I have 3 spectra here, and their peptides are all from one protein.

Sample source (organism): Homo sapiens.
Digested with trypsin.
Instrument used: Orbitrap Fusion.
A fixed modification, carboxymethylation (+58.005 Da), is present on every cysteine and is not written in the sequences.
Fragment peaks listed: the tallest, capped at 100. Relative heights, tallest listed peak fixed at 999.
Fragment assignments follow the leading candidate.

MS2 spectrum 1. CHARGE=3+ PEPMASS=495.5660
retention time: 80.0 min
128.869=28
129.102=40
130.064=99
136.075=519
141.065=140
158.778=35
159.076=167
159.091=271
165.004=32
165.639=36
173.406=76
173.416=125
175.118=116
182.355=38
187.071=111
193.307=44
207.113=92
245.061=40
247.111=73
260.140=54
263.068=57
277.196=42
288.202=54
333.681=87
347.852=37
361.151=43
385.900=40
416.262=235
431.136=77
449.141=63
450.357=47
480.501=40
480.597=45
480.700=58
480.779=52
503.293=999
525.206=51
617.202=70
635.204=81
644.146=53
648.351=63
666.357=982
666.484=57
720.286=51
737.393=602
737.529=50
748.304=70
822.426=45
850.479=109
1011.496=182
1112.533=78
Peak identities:
175.118	y1 +R
288.202	y2 +L
416.262	y3 +Q
503.293	y4 +S
666.357	y5 +Y
333.681	y5++
737.393	y6 +A
850.479	y7 +I
1011.496	y8 +C
1112.533	y9 +T
187.071	b2 +GE
635.204	b5 +WTC
748.304	b6 +I
648.351	y5-H2O
617.202	b5-H2O
159.076	a2
245.061	internal TC-H2O
263.068	internal TC
136.075	Imm-Y
159.091	Imm-W
Potential peptides:
1. GEWTCIAYSQLR [99%]

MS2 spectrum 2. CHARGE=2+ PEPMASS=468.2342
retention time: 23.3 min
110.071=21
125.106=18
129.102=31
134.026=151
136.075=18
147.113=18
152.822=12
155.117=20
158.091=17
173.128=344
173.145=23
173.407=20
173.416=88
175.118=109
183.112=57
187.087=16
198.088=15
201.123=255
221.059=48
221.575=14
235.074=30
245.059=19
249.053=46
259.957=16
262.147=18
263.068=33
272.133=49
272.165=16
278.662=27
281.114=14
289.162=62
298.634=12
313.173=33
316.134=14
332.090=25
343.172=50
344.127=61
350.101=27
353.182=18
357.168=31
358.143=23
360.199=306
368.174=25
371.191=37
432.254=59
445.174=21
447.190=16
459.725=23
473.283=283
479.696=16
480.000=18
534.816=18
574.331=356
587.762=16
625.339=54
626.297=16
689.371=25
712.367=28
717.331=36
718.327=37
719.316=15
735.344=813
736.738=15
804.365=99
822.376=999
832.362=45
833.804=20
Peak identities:
175.118	y1 +R
289.162	y2 +N
360.199	y3 +A
473.283	y4 +I
574.331	y5 +T
735.344	y6 +C
368.174	y6++
822.376	y7 +S
201.123	b2 +IS
158.091	y1-NH3
272.133	y2-NH3
343.172	y3-NH3
278.662	y5-H2O++
717.331	y6-H2O
804.365	y7-H2O
183.112	b2-H2O
344.127	b3-H2O
445.174	b4-H2O
173.128	a2
459.725	precursor-NH3++
221.059	internal SC-CO
235.074	internal CT-CO
245.059	internal CT-H2O
249.053	internal SC
263.068	internal CT
332.090	internal SCT-H2O
350.101	internal SCT
447.190	internal CTIA
Potential peptides:
1. ISCTIANR [99%]

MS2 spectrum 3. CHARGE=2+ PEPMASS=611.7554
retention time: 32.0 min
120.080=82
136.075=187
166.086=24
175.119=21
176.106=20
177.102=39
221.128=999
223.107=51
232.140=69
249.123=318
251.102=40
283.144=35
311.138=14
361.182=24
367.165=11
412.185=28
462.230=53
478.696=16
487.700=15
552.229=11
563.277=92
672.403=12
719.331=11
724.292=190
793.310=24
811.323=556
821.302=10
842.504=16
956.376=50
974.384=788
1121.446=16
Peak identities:
175.119	y1 +R
232.140	y2 +G
361.182	y3 +E
462.230	y4 +T
563.277	y5 +T
724.292	y6 +C
811.323	y7 +S
974.384	y8 +Y
487.700	y8++
1121.446	y9 +F
249.123	b2 +TF
412.185	b3 +Y
793.310	y7-H2O
956.376	y8-H2O
478.696	y8-H2O++
552.229	y9-H2O++
221.128	a2
223.107	internal YS-CO
251.102	internal YS
283.144	internal FY-CO
311.138	internal FY
120.080	Imm-F
136.075	Imm-Y
Potential peptides:
1. TFYSCTTEGR [99%]

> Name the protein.
Fibronectin (FN1, P02751).